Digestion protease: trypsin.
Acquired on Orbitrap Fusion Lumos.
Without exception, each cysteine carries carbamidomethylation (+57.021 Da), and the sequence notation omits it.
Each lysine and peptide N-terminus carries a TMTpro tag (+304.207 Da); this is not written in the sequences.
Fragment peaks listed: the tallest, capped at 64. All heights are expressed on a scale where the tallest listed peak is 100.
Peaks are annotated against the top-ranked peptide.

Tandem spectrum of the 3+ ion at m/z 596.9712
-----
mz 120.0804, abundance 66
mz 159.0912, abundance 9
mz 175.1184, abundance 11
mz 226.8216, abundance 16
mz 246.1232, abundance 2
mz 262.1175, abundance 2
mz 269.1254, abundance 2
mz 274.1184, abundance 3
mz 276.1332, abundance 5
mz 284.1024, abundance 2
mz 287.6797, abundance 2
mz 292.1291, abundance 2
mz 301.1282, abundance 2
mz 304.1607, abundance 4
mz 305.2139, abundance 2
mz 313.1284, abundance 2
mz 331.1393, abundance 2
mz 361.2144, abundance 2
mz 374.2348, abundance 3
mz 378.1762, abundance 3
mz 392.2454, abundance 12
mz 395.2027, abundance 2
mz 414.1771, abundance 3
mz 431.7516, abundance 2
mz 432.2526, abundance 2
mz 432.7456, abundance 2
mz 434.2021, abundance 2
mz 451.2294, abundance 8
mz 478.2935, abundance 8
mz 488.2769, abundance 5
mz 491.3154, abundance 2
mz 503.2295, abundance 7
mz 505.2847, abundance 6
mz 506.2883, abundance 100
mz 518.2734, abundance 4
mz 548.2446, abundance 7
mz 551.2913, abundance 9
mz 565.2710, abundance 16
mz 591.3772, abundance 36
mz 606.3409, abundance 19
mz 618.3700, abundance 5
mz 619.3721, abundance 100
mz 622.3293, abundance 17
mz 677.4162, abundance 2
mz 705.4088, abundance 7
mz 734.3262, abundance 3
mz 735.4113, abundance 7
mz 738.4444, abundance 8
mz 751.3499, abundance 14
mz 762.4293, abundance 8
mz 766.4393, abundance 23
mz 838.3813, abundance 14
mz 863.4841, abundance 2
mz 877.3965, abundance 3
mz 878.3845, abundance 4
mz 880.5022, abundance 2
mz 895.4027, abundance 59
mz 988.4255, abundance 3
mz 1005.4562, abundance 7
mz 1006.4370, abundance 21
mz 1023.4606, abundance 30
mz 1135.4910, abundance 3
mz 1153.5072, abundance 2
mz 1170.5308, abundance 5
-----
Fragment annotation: 175.1184 (y_1); 304.1607 (y_2); 451.2294 (y_3); 565.2710 (y_4); 751.3499 (y_5); 838.3813 (y_6); 895.4027 (y_7); 1023.4606 (y_8); 1170.5308 (y_9); 392.2454 (b_1); 506.2883 (b_2); 619.3721 (b_3); 766.4393 (b_4); 434.2021 (y_3-NH3); 548.2446 (y_4-NH3); 734.3262 (y_5-NH3); 877.3965 (y_7-H2O); 878.3845 (y_7-NH3); 1005.4562 (y_8-H2O); 1006.4370 (y_8-NH3); 503.2295 (y_8-H2O++); 1153.5072 (y_9-NH3); 488.2769 (b_2-H2O); 478.2935 (a_2); 591.3772 (a_3); 738.4444 (a_4); 246.1232 (SW-CO internal); 262.1175 (NF internal); 274.1184 (SW internal); 276.1332 (FQ internal); 301.1282 (WN internal); 313.1284 (GSW-H2O internal); 331.1393 (GSW internal); 120.0804 (imm F); 159.0912 (imm W); 305.2139 (whole tag)
Assignment: SNLFQGSWNFER
Reliability: 99%
Modifications: only the fixed ones | Error: +0.1 ppm | Matched intensity: 81% | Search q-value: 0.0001 | Measured neutral mass: 1787.892 Da | Order not shown by the fragments: none